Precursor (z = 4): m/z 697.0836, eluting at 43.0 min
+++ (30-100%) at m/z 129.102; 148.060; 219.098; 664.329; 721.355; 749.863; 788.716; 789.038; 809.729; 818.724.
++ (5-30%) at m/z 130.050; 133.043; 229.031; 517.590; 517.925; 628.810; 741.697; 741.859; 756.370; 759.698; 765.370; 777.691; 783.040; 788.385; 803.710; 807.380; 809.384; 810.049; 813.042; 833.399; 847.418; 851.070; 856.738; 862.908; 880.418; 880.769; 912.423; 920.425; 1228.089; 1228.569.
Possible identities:
1) KFQGIKHEC[Carbamidomethyl]QANGPEDLNRAC[Carbamidomethyl]IAE, 0.99
Elemental formula: C116H185N37O39S2
Theoretical neutral mass: 2784.3072 Da
Mass error: -0.7 ppm
Intensity explained: 49%
Bond coverage: 12 of 23
Residues the ladder does not order: K1-Q10, P14-E15, N18-R19
Assigned peaks: 148.060 y1 | 219.098 y2 | 833.399 y7 | 628.810 b10^2 | 664.329 b11^2 | 721.355 b12^2 | 749.863 b13^2 | 862.908 b15^2 | 920.425 b16^2 | 741.697 b19^3 | 765.370 b20^3 | 818.724 b21^3 | 130.050 y1-H2O | 133.043 imm(C(cam))

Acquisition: Source organism: Homo sapiens. Recorded for this sample: material: frontal cortex; clinical group: Alzheimer's disease. Proteins were digested with Lys-N. Note that the data were acquired on Orbitrap Eclipse with HCD fragmentation.